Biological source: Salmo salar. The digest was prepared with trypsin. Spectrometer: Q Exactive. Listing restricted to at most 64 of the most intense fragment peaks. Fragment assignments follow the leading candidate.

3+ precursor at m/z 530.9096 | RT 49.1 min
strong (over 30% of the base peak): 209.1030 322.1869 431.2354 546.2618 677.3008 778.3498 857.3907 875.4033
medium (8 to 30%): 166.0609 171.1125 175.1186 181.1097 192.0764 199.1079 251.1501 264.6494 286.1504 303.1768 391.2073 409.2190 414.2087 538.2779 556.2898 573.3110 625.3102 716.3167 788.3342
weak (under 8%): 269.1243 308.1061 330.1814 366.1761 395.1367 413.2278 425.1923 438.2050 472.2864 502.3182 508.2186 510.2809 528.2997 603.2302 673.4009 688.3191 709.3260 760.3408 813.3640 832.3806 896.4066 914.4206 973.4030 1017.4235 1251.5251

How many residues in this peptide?
Peptide length = 13 residues.

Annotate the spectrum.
{"171.1125": "PT-CO internal", "175.1186": "y1", "181.1097": "a2", "199.1079": "PT internal", "209.1030": "b2", "251.1501": "HI internal", "286.1504": "y2-NH3", "303.1768": "y2", "308.1061": "FC[Carbamidomethyl] internal", "322.1869": "b3", "391.2073": "b4-H2O", "395.1367": "SFC[Carbamidomethyl] internal", "409.2190": "b4", "413.2278": "y3-H2O", "414.2087": "y3-NH3", "431.2354": "y3", "438.2050": "y7^2+", "508.2186": "ISFC[Carbamidomethyl] internal", "538.2779": "b5-H2O", "546.2618": "y4", "556.2898": "b5", "677.3008": "y5", "688.3191": "a6", "716.3167": "b6", "760.3408": "y12^2+", "778.3498": "y6", "813.3640": "b7", "857.3907": "y7-H2O", "875.4033": "y7", "896.4066": "b8-H2O", "914.4206": "b8", "1017.4235": "y8-H2O", "1251.5251": "y10-H2O"}

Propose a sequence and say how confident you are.
AHISFC[Carbamidomethyl]PTMDQQR
Match confidence: 0.99
Lower-ranked matches: none

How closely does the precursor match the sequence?
Error in ppm: -0.6 (calculated m/z 530.9099).

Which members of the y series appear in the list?
y1, y2, y3, y4, y5, y6, y7 and y12.